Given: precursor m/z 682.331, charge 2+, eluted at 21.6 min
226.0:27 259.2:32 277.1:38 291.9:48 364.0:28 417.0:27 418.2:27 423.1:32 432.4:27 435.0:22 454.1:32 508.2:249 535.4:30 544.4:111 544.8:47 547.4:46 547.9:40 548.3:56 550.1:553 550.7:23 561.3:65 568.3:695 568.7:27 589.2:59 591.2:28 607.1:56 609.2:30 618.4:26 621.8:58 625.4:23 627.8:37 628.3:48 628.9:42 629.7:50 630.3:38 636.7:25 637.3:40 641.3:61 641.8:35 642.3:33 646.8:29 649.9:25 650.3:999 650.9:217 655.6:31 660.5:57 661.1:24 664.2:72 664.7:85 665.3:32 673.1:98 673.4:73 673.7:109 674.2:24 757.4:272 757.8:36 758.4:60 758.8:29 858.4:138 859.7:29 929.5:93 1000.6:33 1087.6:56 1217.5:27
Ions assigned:
ion	m/z
b2	277.1
b3	364.0
b4-18	417.0
y3	432.4
y10(2+)	544.4
y4	561.3
b6-18	589.2
b6	607.1
p-18(2+)	673.1
y6	757.4
y7	858.4
y8	929.5
y9	1000.6
y10	1087.6
b11	1217.5
Proposed peptide: M[+15.9949]ESAATPVEREK
Assignment confidence: almost certain
Mods: oxidation on M1
Formula: C55H94N16O22S
Share of listed intensity explained: 20%
Bonds covered: 8 of 11
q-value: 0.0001
Order not shown by the fragments: M1-E2, P7-V8, R10-E11

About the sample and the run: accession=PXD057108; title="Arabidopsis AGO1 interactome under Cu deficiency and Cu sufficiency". Biological source: Arabidopsis thaliana. Cleaved with trypsin. Mass spectrometer: Orbitrap Fusion. Fragmentation method: CID. Low-resolution MS/MS; allow 0.5 m/z on fragment masses.